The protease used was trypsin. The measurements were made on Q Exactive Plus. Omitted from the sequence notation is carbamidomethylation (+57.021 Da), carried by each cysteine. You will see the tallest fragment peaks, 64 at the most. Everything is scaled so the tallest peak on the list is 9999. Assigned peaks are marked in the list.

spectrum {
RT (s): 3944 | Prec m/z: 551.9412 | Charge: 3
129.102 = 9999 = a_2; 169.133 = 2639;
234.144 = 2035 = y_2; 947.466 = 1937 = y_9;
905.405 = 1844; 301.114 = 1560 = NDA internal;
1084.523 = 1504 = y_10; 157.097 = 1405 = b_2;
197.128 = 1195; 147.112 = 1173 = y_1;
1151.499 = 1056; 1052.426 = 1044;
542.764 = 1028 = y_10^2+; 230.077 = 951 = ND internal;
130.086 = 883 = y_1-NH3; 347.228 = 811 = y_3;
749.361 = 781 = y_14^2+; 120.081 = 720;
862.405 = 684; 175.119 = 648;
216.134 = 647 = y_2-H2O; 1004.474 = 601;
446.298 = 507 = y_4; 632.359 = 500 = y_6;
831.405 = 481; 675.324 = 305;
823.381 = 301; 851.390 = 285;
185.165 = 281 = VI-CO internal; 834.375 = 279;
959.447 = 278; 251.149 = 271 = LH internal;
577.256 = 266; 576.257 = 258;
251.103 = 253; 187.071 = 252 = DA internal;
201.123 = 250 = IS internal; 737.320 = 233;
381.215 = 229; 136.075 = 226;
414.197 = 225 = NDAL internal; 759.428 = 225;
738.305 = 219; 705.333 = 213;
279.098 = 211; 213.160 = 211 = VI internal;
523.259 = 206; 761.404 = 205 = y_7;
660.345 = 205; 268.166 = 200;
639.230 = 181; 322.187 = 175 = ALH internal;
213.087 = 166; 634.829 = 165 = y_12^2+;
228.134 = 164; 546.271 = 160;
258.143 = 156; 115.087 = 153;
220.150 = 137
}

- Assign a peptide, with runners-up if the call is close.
  1. GVNDALHGEEGEVISK, probability 0.99